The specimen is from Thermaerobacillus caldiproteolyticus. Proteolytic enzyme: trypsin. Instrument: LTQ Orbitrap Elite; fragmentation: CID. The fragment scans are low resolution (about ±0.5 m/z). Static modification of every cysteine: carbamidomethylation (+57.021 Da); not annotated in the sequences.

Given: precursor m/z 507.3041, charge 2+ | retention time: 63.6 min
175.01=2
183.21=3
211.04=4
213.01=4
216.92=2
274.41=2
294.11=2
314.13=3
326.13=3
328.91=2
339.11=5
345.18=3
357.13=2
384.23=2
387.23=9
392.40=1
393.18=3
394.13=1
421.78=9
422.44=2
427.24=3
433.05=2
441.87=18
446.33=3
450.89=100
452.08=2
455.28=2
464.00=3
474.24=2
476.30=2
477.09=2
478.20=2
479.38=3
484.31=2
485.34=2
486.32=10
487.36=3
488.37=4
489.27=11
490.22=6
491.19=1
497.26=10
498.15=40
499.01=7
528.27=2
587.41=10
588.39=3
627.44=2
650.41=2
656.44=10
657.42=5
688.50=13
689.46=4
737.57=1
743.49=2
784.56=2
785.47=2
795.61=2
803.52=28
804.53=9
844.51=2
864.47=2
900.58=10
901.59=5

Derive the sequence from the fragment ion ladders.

Precursor m/z = 507.3041, charge = 2+, neutral mass = 1012.594 Da.

Series: y; read from: C-terminus; start: water plus a proton (19.018):
y? 387.23: +368.21 = an unassigned stretch
y? 486.32: +99.09 = V
y? 587.41: +101.09 = T
y? 688.50: +101.09 = T
y? 803.52: +115.02 = D
y? 900.58: +97.06 = P
Taking the last y ion from MH+ leaves 113.02 = L/I

The b series goes from the N-terminus, and its starting value is a proton (1.007):
b2 211.04: +210.03 = a gap that may be L/I + P (this step gives no order)
b3 326.13: +115.09 = D
b4 427.24: +101.11 = T
b5 528.27: +101.03 = T
b6 627.44: +99.17 = V
How far from the last b ion to MH+ minus water? 368.15 = an unassigned stretch

What the steps support is LPDTTV[368.21 Da]; they leave the rest open. Read L as L or I.

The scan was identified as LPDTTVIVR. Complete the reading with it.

368.21: IVR, 368.254 by calculation
The peptide's calculated mass is 1012.592 Da.

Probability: 0.99
Matched peaks:
* 183.21 = a2+
* 211.04 = b2+
* 326.13 = b3+
* 387.23 = y3+
* 427.24 = b4+
* 441.87 = y8-H2O++
* 450.89 = y8++
* 486.32 = y4+
* 487.36 = y4+ isotope
* 498.15 = precursor-H2O++
* 528.27 = b5+
* 587.41 = y5+
* 588.39 = y5+ isotope
* 627.44 = b6+
* 688.50 = y6+
* 689.46 = y6+ isotope
* 803.52 = y7+
* 804.53 = y7+ isotope
* 900.58 = y8+
* 901.59 = y8+ isotope